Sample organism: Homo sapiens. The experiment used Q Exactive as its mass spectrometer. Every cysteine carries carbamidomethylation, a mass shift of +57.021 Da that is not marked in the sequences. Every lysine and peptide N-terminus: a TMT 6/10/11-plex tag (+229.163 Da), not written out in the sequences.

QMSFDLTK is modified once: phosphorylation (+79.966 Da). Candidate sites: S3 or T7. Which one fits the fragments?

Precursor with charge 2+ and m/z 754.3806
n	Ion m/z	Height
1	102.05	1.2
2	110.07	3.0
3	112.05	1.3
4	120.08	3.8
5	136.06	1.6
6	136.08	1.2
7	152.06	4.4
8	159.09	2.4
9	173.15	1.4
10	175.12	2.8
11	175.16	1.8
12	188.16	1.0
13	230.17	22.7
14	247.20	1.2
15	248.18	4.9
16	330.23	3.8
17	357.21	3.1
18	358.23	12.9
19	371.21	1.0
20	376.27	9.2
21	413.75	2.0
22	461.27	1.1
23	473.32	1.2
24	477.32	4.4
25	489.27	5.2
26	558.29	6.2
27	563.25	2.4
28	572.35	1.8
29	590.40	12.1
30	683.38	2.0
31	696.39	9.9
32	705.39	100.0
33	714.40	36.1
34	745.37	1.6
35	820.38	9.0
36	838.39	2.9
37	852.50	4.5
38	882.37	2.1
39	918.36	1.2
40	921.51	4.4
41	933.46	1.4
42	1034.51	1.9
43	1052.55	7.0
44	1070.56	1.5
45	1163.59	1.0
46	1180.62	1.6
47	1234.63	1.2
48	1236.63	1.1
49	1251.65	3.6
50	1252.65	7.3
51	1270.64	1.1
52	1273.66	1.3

The evidence from y2 at 477.32, y3 at 590.40 and y5 at 852.50 fits S3 and not T7. The modified site is S3, giving QMS(ph)FDLTK.

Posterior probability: 0.99
Marked peaks: parent-H3PO4 2+ = 705.39, cleaved tag = 230.17, b1 = 358.23, y3 = 590.40, y1 = 376.27, b5-H3PO4 = 820.38, y7-H3PO4 = 1052.55, b3-H3PO4 = 558.29, b2 = 489.27, y5 = 852.50, y6-H3PO4 = 921.51, y2 = 477.32, F immonium = 120.08, a1 = 330.23, b7-H3PO4 = 1034.51, parent-H2O 2+ = 745.37, b6-H3PO4 = 933.46, b5 = 918.36, a2 = 461.27